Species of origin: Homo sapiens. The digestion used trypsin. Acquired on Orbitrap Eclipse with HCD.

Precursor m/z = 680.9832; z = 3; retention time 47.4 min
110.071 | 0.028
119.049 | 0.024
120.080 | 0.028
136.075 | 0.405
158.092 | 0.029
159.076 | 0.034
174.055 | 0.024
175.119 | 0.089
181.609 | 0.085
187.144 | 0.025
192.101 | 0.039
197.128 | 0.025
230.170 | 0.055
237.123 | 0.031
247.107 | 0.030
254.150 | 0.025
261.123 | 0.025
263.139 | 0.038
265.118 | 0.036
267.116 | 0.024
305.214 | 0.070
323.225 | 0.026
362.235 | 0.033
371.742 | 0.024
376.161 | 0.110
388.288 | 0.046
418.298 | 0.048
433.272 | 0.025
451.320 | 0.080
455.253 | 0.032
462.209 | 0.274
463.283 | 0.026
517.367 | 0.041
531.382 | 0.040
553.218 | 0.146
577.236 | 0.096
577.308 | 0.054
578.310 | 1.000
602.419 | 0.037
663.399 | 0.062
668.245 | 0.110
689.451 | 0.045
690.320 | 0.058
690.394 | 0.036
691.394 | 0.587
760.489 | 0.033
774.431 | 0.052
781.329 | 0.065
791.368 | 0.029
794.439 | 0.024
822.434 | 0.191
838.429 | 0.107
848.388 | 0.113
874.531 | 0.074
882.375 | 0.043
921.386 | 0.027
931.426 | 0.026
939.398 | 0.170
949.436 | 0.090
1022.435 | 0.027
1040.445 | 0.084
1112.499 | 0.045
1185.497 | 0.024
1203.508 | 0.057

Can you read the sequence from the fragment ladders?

At charge 3+, a precursor m/z of 680.9832 gives a neutral mass of 2039.928 Da.

y series, read from the C-terminus, starting from water plus a proton (19.018):
y1 175.119: +156.101 = R
y(n) 553.218: +378.099 = residues left unassigned
y(n) 668.245: +115.027 = D
y(n) 781.329: +113.084 = L/I
y(n) 882.375: +101.046 = T
y(n) 939.398: +57.023 = G
y(n) 1040.445: +101.047 = T
y(n) 1203.508: +163.063 = Y
From the end of the y ladder to the whole peptide (MH+): 837.43 = residues left unassigned

b series, read from the N-terminus, beginning at a proton (1.007):
b1 362.235: +361.228 = G with the terminal +304.21
b2 463.283: +101.048 = T
b3 578.310: +115.027 = D
b4 691.394: +113.084 = L/I
b5 838.429: +147.035 = M(+15.99)

Partial sequence: [TMTpro]-GTDLM[Oxidation]YTGTLD[378.099 Da]R. Leu and Ile weigh the same, so both are written L.

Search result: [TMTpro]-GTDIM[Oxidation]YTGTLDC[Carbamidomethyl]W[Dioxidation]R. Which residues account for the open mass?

378.099 = C[Carbamidomethyl]W[Dioxidation] (calculated 378.100)
Its calculated mass is 2039.925 Da, and the precursor gives 2039.928.

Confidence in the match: 90%
Annotated peaks:
136.075 → Y immonium
158.092 → y1-NH3
159.076 → internal TG
175.119 → y1
237.123 → internal YT-CO
247.107 → internal YT-H2O
265.118 → internal YT
305.214 → tag ion
362.235 → b1
376.161 → y2-NH3
463.283 → b2
553.218 → y3
578.310 → b3
663.399 → a4
668.245 → y4
691.394 → b4
774.431 → b5-CH4SO
781.329 → y5
838.429 → b5
882.375 → y6
921.386 → y7-H2O
939.398 → y7
1022.435 → y8-H2O
1040.445 → y8
1185.497 → y9-H2O
1203.508 → y9